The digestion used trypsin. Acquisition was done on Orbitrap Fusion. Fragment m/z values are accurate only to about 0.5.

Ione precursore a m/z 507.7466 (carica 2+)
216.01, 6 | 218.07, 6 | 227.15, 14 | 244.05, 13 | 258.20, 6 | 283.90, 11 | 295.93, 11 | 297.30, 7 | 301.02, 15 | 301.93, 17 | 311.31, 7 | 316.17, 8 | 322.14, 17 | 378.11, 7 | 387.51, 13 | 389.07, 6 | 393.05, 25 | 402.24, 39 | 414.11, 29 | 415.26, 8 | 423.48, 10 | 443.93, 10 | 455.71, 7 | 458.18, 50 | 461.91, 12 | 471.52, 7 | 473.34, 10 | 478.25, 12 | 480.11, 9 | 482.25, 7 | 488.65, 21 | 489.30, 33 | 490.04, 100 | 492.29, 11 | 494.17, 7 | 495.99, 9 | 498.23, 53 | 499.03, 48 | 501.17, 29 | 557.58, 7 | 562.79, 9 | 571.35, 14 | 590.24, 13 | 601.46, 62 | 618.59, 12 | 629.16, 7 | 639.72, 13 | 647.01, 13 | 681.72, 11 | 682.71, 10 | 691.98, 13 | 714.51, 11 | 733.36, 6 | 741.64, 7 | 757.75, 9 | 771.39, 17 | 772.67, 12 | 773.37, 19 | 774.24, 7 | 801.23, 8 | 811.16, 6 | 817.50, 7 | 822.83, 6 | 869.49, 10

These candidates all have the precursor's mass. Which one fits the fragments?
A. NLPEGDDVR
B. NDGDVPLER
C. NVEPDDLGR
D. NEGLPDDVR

Answer: D
Matches (b and y ions) = 2 for A, 3 for B, 1 for C and 8 for D.

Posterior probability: 99%
Fragment matches: {"a2": 216.01, "b2-NH3": 227.15, "b2": 244.05, "b3": 301.02, "y3": 389.07, "b4": 414.11, "b4 13C": 415.26, "b5-NH3": 494.17, "y5": 601.46, "y6": 714.51, "y7": 771.39}